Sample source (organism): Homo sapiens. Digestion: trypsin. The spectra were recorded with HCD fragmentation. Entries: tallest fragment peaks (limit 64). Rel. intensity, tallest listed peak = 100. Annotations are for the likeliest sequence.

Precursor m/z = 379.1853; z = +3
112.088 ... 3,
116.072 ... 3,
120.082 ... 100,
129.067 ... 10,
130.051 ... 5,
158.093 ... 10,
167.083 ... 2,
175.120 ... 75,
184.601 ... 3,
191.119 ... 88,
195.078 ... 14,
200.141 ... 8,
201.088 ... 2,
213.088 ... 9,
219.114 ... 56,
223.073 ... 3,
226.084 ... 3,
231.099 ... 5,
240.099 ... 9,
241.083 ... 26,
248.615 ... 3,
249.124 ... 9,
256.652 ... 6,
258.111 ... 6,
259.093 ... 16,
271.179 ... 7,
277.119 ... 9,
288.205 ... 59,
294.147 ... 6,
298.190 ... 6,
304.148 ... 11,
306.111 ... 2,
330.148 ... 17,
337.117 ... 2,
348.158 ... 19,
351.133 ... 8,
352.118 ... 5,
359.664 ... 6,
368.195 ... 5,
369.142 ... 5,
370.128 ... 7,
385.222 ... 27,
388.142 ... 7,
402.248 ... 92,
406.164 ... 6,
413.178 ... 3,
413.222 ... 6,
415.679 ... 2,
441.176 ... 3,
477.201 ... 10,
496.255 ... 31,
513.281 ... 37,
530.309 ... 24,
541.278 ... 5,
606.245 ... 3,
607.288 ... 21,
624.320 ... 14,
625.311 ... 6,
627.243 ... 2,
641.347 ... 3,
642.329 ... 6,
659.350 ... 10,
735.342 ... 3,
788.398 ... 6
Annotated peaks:
175.120 → y1
288.205 → y2
402.248 → y3
530.309 → y4
659.350 → y5
788.398 → y6
219.114 → b2
348.158 → b3
477.201 → b4
606.245 → b5
158.093 → y1-NH3
271.179 → y2-NH3
385.222 → y3-NH3
513.281 → y4-NH3
641.347 → y5-H2O
642.329 → y5-NH3
330.148 → b3-H2O
191.119 → a2
231.099 → int(EE-CO)
240.099 → int(EQ-H2O)
241.083 → int(EE-H2O)
249.124 → int(FE-CO)
258.111 → int(EQ)
259.093 → int(EE)
277.119 → int(FE)
406.164 → int(FEE)
112.088 → imm R-NH3
120.082 → imm F
Ranked matches: {"AFEEEQNLR": "confident"}
Error: +3.1 ppm
Organism: Homo sapiens
Observed mass: 1134.534 Da
Order not fixed by the main ion series: A1-F2